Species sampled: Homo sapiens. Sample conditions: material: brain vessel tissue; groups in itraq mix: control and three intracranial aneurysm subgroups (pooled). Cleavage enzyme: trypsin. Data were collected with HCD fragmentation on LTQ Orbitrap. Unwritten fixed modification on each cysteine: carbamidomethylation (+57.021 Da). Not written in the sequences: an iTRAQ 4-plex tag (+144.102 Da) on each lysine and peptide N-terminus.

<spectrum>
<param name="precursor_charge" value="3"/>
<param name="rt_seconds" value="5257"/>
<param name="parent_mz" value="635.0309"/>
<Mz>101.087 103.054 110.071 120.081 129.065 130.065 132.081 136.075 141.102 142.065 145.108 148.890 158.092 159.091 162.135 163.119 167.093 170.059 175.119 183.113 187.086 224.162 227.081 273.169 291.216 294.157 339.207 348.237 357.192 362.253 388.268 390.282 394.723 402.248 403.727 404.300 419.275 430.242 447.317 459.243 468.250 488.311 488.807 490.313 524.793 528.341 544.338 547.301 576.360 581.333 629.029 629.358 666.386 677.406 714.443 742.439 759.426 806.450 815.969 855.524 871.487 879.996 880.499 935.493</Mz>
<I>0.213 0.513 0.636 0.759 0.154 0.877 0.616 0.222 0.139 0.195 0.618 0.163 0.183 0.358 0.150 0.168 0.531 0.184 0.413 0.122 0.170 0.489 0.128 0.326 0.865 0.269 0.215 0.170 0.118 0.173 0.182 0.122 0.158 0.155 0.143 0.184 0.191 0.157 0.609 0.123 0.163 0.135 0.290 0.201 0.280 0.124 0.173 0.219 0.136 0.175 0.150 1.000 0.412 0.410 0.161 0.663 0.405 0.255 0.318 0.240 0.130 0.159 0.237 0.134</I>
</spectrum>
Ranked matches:
1. QLWGLLIEETEKR | very strong, 99%
Calculated mass: 1902.0818 Da; Mass error: -5.8 ppm; Backbone bonds with an ion: 12 of 12; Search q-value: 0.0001; Protein: Spectrin beta chain, non-erythrocytic 1 (SPTBN1, Q01082); Location: 1572-1584; Taxon: Homo sapiens; Observed mass: 1902.071 Da; Residues whose order the peaks leave open: none
Peak assignments: intact tag (145.108), y1-NH3 (158.092), immonium W (159.091), y1 (175.119), y2++ (224.162), b1 (273.169), y4++ (339.207), internal LWG (357.192), y5-H2O++ (394.723), internal EK (402.248), y5++ (403.727), y2 (447.317), y6-H2O++ (459.243), y6++ (468.250), y7++ (524.793), a3 (544.338), y3 (576.360), y8++ (581.333), prec-H2O+++ (629.029), b4 (629.358), y10++ (666.386), y4 (677.406), a5 (714.443), b5 (742.439), y11++ (759.426), y5 (806.450), y12++ (815.969), b6 (855.524), y6 (935.493)